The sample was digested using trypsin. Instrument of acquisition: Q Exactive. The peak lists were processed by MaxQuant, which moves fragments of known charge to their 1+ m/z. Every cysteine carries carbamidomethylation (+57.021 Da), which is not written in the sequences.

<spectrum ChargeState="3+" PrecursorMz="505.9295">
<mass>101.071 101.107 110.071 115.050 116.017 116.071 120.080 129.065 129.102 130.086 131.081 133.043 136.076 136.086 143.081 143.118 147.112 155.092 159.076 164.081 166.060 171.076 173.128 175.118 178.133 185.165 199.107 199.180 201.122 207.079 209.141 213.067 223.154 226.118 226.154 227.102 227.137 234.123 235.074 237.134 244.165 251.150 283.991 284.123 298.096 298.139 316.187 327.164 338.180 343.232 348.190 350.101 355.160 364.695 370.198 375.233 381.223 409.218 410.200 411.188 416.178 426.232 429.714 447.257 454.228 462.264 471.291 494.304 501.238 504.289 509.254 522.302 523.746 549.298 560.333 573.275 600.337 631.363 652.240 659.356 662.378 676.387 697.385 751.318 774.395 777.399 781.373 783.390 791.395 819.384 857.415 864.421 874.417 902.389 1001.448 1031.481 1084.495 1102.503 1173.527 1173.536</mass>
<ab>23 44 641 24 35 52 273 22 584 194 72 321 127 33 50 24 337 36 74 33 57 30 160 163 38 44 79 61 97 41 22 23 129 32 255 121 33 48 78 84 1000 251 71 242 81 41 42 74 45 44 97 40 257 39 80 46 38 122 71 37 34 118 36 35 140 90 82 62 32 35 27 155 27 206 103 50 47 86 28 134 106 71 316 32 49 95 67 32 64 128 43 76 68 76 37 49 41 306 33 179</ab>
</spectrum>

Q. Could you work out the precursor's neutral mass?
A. Evaluating 3 × (m/z − 1.00728) gives 1514.767 Da.

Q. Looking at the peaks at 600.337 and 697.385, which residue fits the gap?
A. Observed 97.048, residue mass 97.053, matched to proline (P).

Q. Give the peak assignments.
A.
y1+ +K: 147.112
y2+ +P: 244.165
y3+ +V: 343.232
y5+ +GA: 471.291
y6+ +E: 600.337
y7+ +P: 697.385
y8+ +C: 857.415
b2+ +AS: 159.076
b4+ +IH: 409.218
b5+ +L: 522.302
b6+ +H: 659.356
b7+ +C: 819.384
b7++: 410.200
b10+ +PEG: 1102.503
b11+ +A: 1173.536
y1-H2O+: 129.102
y1-NH3+: 130.086
y2-H2O+: 226.154
y2-NH3+: 227.137
b5-H2O+: 504.289
b10-H2O+: 1084.495
a2+: 131.081
a4+: 381.223
a5+: 494.304
a6+: 631.363
a7+: 791.395
int(PEG): 284.123
int(SIH): 338.180
int(PEGA): 355.160
int(PEGAV): 454.228
immonium K: 101.107
immonium H: 110.071
immonium C(cam): 133.043

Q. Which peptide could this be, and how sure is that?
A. ASIHLHCPEGAVPK (secure, 99%)

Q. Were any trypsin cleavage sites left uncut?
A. It has none.

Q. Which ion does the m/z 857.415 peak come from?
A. m/z 857.415 corresponds to y8+, i.e. the last 8 residues (CPEGAVPK), charge 1+.